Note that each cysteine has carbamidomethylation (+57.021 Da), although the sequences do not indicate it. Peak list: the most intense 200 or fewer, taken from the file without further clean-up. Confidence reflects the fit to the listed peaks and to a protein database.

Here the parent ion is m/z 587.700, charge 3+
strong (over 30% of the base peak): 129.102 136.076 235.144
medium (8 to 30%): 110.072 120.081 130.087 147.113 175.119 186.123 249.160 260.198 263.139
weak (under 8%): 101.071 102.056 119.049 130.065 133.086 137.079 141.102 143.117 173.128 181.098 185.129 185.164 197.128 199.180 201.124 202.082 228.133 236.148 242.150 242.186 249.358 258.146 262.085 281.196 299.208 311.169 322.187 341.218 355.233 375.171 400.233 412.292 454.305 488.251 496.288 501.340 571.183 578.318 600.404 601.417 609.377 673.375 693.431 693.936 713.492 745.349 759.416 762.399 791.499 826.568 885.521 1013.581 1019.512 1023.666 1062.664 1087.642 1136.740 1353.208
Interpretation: VYIGKLNM(ox)ILVQILK
Confidence in the match: 0.90
PTMs: oxidation on M8; Chemical formula: C83H145N19O20S; Cleavages seen: 9 of 14; From protein: Exportin-1 (XPO1, O14980); Residues: 125-139; Precursor neutral mass: 1760.078 Da; Order not shown by the fragments: V1-Y2, G4-L6, N7-M8, Q12-I13
Explained peaks: 101.071 Imm-Q | 129.102 y1-H2O+ | 130.087 y1-NH3+ | 136.076 Imm-Y | 137.079 Imm-Y 13C | 147.113 y1+ | 186.123 int GK | 228.133 int LN | 235.144 a2+ | 236.148 a2+ 13C | 242.150 int QI | 242.186 y2-H2O+ | 260.198 y2+ | 262.085 int NM(ox) | 263.139 b2+ | 299.208 int IGK | 341.218 int LVQ | 355.233 int QIL | 375.171 int LNM(ox) | 412.292 int IGKL | 454.305 int ILVQ | 488.251 int LNM(ox)I | 501.340 y4+ | 600.404 y5+ | 693.431 y12++ | 693.936 y12++ 13C | 713.492 y6+ | 826.568 y7+ | 1087.642 y9+ | 1136.740 y10-CH4SO+

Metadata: Species: Homo sapiens. The sample: material: primary fibroblasts; treatment: untreated control; extract: cytoplasmic fraction; method: LC-MS/MS data-dependent, Q Exactive, label-free. Digestion of the proteins employed trypsin. The experiment used HCD for fragmentation.